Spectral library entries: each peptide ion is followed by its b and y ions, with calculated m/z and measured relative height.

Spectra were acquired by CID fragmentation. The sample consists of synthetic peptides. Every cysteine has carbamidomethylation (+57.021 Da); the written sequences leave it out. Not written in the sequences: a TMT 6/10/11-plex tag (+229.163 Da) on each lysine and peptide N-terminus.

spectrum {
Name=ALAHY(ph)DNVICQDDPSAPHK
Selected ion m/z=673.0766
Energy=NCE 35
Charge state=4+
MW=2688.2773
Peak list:
257.1710; 100 y2++
301.2073; 20 b1+
305.6974; 240 y3++
311.6974; 10 b4++
341.2159; 30 y4++
376.2757; 310 y1+
384.7319; 30 y5++
414.2914; 30 b2+
433.2122; 870 b5++
461.8890; 20 y10+++
485.3285; 60 b3+
490.7256; 330 b6++
499.5837; 80 y11+++
513.3347; 100 y2+
547.7471; 340 b7++
548.2852; 290 y8++
597.2813; 650 b8++
610.3874; 310 y3+
612.3145; 100 y9++
622.3874; 70 b4+
653.8234; 670 b9++
681.4245; 50 y4+
689.9730; 50 y15+++
692.3298; 290 y10++
733.8387; 110 b10++
735.6593; 50 y16+++
748.8719; 400 y11++
759.3383; 30 y17+++
768.4565; 50 y5+
772.0102; 30 b18+++
797.0330; 30 y18+++
797.8680; 90 b11++
855.3814; 350 b12++
865.5093; 120 y6+
912.8949; 1000 b13++
961.4213; 20 b14++
980.5363; 50 y7+
1004.9373; 10 b15++
1034.4558; 10 y15++
1040.4558; 30 b16++
1088.9823; 10 b17++
1094.4869; 20 b7+
1095.5632; 40 y8+
1102.9854; 10 y16++
1193.5553; 60 b8+
1195.0459; 30 y18++
1306.6394; 70 b9+
}

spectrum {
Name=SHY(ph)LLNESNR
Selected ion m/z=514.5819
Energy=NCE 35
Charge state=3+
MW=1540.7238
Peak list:
175.1190; 30 y1+
227.6342; 30 b2++
289.1619; 30 y2+
310.1433; 20 y5++
317.2022; 20 b1+
349.1490; 900 b3++
366.6854; 30 y6++
376.1939; 230 y3+
405.6911; 1000 b4++
454.2611; 280 b2+
462.2331; 540 b5++
505.2365; 380 y4+
519.2546; 90 b6++
583.7759; 150 b7++
613.2717; 40 y9++
619.2794; 820 y5+
627.2919; 60 b8++
684.3134; 30 b9++
697.2908; 90 b3+
732.3635; 350 y6+
810.3749; 90 b4+
845.4476; 90 y7+
923.4589; 40 b5+
1088.4772; 10 y8+
}

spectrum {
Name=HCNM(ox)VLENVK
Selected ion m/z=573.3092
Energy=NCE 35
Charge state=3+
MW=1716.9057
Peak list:
321.1550; 30 b3++
359.7185; 20 y4++
367.2291; 20 b1+
376.2757; 720 y1+
394.6727; 310 b4++
416.2605; 20 y5++
444.2069; 810 b5++
465.7947; 20 y6++
475.3441; 160 y2+
500.7489; 510 b6++
527.2598; 10 b2+
565.2702; 310 b7++
589.3871; 340 y3+
622.2917; 440 b8++
641.3027; 20 b3+
671.8259; 1000 b9++
718.4297; 330 y4+
788.3381; 20 b4+
831.5137; 140 y5+
887.4065; 60 b5+
930.5822; 10 y6+
1000.4906; 20 b6+
1129.5332; 10 b7+
}

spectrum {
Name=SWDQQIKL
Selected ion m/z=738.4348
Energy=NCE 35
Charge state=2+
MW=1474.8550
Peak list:
317.2022; 50 b1+
489.3598; 240 y2+
503.2816; 60 b2+
602.4438; 130 y3+
618.3085; 1000 b3+
672.8875; 560 b7++
730.5024; 90 y4+
746.3671; 40 b4+
858.5610; 650 y5+
874.4257; 160 b5+
973.5880; 120 y6+
987.5097; 170 b6+
1159.6672; 110 y7+
}

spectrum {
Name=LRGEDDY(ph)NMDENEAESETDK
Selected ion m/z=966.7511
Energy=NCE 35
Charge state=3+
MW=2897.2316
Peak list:
278.6920; 10 b3++
343.2543; 50 b1+
376.2757; 480 y1+
400.7268; 60 b5++
404.7161; 10 y5++
458.2403; 50 b6++
469.2374; 10 y6++
491.3027; 180 y2+
499.3554; 70 b2+
504.7560; 40 y7++
556.3768; 50 b3+
569.2773; 40 y8++
579.7551; 80 b7++
592.3503; 340 y3+
626.2988; 20 y9++
636.7766; 90 b8++
685.4194; 130 b4+
690.8201; 60 y10++
702.2968; 300 b9++
721.3929; 220 y4+
748.3335; 180 y11++
759.8103; 410 b10++
800.4464; 420 b5+
808.4250; 610 y5+
813.8538; 130 y12++
824.3316; 210 b11++
870.8752; 130 y13++
881.3531; 260 b12++
915.4733; 200 b6+
937.4676; 590 y6+
945.8744; 1000 b13++
981.3929; 70 b14++
992.3901; 60 y14++
1008.5047; 330 y7+
1045.9142; 270 b15++
1049.9036; 60 y15++
1089.4302; 80 b16++
1107.4170; 70 y16++
1137.5472; 210 y8+
1153.9515; 180 b17++
1158.5029; 60 b7+
1171.9382; 70 y17++
1200.4490; 30 y18++
1204.4753; 30 b18++
1251.5902; 140 y9+
1261.9889; 310 b19++
1278.4995; 50 y19++
1380.6328; 130 y10+
1403.5864; 50 b9+
1495.6598; 30 y11+
1518.6133; 20 b10+
}

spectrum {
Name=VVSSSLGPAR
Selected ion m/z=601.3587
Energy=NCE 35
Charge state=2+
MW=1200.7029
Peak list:
175.1190; 40 y1+
300.6768; 10 y6++
329.2386; 370 b1+
343.2088; 20 y3+
400.2303; 130 y4+
428.3070; 270 b2+
513.3143; 40 y5+
515.3391; 120 b3+
687.3784; 100 y7+
689.4031; 260 b5+
774.4105; 530 y8+
802.4872; 260 b6+
859.5087; 470 b7+
873.4789; 1000 y9+
956.5614; 10 b8+
1027.5985; 200 b9+
}

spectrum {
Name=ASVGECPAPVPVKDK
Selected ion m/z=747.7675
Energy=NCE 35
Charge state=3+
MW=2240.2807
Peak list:
301.2073; 40 b1+
376.2757; 340 y1+
388.2393; 80 b2+
424.7839; 40 y3++
474.3181; 10 y4++
487.3078; 160 b3+
491.3027; 70 y2+
522.8445; 960 y5++
544.3292; 90 b4+
572.3787; 20 y6++
620.9051; 640 y7++
656.4236; 50 y8++
673.3718; 310 b5+
704.9500; 420 y9++
784.9654; 190 y10++
833.4025; 500 b6+
848.5605; 80 y3+
849.4866; 40 y11++
875.9999; 100 b13++
877.9974; 190 y12++
927.5316; 60 y13++
930.4553; 20 b7+
933.5134; 430 b14++
947.6290; 30 y4+
971.0476; 140 y14++
1001.4924; 470 b8+
1044.6818; 1000 y5+
1143.7501; 40 y6+
1197.6135; 270 b10+
1240.8030; 270 y7+
1311.8401; 30 y8+
1393.7347; 20 b12+
1408.8928; 30 y9+
}

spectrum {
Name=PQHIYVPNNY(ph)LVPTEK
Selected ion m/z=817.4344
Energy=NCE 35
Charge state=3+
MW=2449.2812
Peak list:
352.2130; 20 y4++
376.2757; 40 y1+
434.7476; 20 b5++
484.2818; 20 b6++
505.3183; 10 y2+
589.8296; 10 b8++
592.3405; 20 b3+
606.3660; 20 y3+
646.8511; 20 b9++
703.4188; 980 y4+
705.4245; 110 b4+
742.3734; 630 y10++
768.3659; 250 b10++
791.9076; 90 y11++
802.4872; 90 y5+
824.9080; 240 b11++
868.4879; 70 b5+
873.4393; 20 y12++
874.4421; 1000 b12++
915.5712; 50 y6+
967.5563; 650 b6+
1158.6010; 10 y7+
1178.6520; 10 b8+
}

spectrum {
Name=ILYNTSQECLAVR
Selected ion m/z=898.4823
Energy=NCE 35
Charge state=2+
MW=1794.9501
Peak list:
274.1874; 20 y2+
343.2543; 490 b1+
345.2245; 70 y3+
456.3383; 530 b2+
458.3085; 40 y4+
618.3392; 380 y5+
619.4017; 400 b3+
727.3588; 20 y12++
733.4446; 310 b4+
747.3818; 110 y6+
834.4922; 240 b5+
875.4404; 140 y7+
921.5243; 110 b6+
962.4724; 300 y8+
1049.5829; 130 b7+
1063.5200; 310 y9+
1177.5630; 670 y10+
1178.6255; 510 b8+
1338.6561; 100 b9+
1340.6263; 810 y11+
1451.7402; 100 b10+
1453.7104; 1000 y12+
1522.7773; 140 b11+
1621.8457; 200 b12+
}

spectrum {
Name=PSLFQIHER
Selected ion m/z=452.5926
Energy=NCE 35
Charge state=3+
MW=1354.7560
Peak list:
175.1190; 80 y1+
221.1139; 140 y3++
277.6559; 110 y4++
304.1616; 160 y2+
341.6852; 30 y5++
414.2550; 110 b2+
415.2194; 230 y6++
441.2205; 730 y3+
471.7614; 10 y7++
515.2775; 10 y8++
526.8082; 120 b7++
527.3391; 1000 b3+
554.3045; 590 y4+
591.3295; 190 b8++
674.4075; 340 b4+
682.3631; 310 y5+
802.4661; 270 b5+
829.4315; 30 y6+
915.5501; 100 b6+
}

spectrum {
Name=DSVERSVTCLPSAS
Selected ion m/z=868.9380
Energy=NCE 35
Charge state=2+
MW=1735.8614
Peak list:
264.1190; 10 y3+
345.1971; 300 b1+
361.1718; 300 y4+
432.2292; 60 b2+
474.2558; 70 y5+
501.7745; 40 b7++
531.2976; 120 b3+
539.2715; 10 y10++
552.2983; 80 b8++
603.7928; 10 y11++
632.3137; 690 b9++
634.2865; 40 y6+
653.3270; 20 y12++
660.3402; 180 b4+
688.8557; 1000 b10++
696.8430; 20 y13++
735.3342; 20 y7+
737.3821; 380 b11++
780.8981; 1000 b12++
834.4026; 80 y8+
903.4733; 30 b6+
1002.5417; 110 b7+
1077.5358; 100 y10+
1103.5895; 70 b8+
1206.5784; 40 y11+
1263.6201; 40 b9+
1305.6467; 10 y12+
1376.7041; 270 b10+
1392.6787; 60 y13+
}

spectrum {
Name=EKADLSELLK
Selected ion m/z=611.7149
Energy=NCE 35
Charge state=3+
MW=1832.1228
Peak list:
359.2128; 20 b1+
376.2757; 110 y1+
394.2575; 20 b3++
451.7710; 1000 b4++
489.3598; 130 y2+
508.3130; 90 b5++
551.8290; 110 b6++
559.3369; 10 y8++
616.3503; 120 b7++
672.8924; 200 b8++
729.4344; 90 b9++
731.4865; 40 y4+
737.9659; 50 y9++
818.5185; 60 y5+
931.6025; 230 y6+
}

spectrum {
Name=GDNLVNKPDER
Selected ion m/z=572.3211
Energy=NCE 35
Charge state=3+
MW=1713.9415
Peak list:
175.1190; 50 y1+
287.1917; 30 b1+
304.1616; 220 y2+
402.2186; 110 b2+
437.2532; 20 y5++
494.2747; 30 y6++
516.2615; 80 b3+
543.8089; 30 y7++
600.3611; 210 b7++
629.3456; 60 b4+
648.8875; 40 b8++
657.3724; 190 y9++
706.4009; 1000 b9++
728.4140; 30 b5+
770.9222; 230 b10++
842.4570; 20 b6+
873.4991; 50 y5+
987.5421; 20 y6+
}